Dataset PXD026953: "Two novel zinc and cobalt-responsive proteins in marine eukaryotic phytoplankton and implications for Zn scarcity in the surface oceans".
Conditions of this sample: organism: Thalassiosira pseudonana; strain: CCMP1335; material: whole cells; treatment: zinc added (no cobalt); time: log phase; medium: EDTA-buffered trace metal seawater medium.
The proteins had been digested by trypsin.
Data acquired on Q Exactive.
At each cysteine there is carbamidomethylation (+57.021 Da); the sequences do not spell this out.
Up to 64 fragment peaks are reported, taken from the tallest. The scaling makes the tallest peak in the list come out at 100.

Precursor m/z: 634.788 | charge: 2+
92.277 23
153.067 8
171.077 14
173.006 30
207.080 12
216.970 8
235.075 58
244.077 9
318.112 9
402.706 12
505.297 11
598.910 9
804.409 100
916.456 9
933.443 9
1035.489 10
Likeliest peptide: M[Oxidation]STEPSDTASVK, 90%
Intensity explained: 68% | Bond coverage: 4 of 11 | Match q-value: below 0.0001 | From protein: Uncharacterized protein (THAPSDRAFT_22483, B8C0M3) | Residues the ladder does not order: M1-S2, P5-D7, T8-K12
Assignments: y8 804.409; b2 235.075; b2-CH4SO 171.077; a2 207.080; y8++ 402.706; y5 505.297; b3-H2O 318.112; y9 933.443